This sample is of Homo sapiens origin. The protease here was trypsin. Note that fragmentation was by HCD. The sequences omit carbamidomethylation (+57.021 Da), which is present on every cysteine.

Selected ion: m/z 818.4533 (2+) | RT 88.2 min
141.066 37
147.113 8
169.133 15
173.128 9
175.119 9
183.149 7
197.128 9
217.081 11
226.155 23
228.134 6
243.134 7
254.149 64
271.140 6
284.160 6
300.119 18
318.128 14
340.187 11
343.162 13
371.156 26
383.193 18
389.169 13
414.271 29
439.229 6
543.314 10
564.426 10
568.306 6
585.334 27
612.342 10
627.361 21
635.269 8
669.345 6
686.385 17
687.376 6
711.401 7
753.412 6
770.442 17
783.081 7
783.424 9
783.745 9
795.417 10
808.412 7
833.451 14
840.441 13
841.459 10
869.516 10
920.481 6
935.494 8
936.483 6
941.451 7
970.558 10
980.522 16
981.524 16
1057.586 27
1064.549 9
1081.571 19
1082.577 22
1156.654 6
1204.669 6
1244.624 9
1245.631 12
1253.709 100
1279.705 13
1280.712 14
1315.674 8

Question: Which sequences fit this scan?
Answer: [Carbamyl]-PLEPVSTVQVEPAVK
Estimated confidence: 99%

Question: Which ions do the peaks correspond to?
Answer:
ion	m/z
y1+	147.113
y4+	414.271
y5+	543.314
y7+	770.442
y8+	869.516
y9+	970.558
y10+	1057.586
y11+	1156.654
y12+	1253.709
y12++	627.361
b1+	141.066
b2+	254.149
b3+	383.193
y7-NH3+	753.412
a2+	226.155
internal PV-CO	169.133
internal PV	197.128
internal VQ	228.134
internal LE	243.134
internal PVS	284.160
internal LEP	340.187